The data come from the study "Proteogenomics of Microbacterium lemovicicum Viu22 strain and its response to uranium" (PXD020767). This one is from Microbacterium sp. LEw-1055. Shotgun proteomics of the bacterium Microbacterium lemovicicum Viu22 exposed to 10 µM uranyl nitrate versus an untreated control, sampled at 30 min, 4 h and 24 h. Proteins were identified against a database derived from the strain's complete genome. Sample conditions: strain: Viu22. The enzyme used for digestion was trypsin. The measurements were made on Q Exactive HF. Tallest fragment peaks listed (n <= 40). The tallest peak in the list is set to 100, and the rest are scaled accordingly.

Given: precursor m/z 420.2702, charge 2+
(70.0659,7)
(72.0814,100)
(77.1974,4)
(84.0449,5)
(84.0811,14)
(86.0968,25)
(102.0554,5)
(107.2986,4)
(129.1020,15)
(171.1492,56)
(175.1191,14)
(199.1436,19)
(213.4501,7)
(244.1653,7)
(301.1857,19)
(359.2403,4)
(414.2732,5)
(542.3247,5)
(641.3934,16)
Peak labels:
70.07	immonium P
72.08	immonium V
84.08	immonium K-NH3
86.10	immonium L/I
129.10	y1-H2O+
171.15	a2+
199.14	b2+
244.17	y2+
301.19	y3+
414.27	y4+
542.32	y6+
641.39	y7+
Candidate: VVVGALGPK
ID confidence: confident
Mods: none | Monoisotopic mass: 838.5276 Da | Explained intensity: 87% | Measured neutral mass: 838.526 Da | Residues the ladder does not order: G4-A5, P8-K9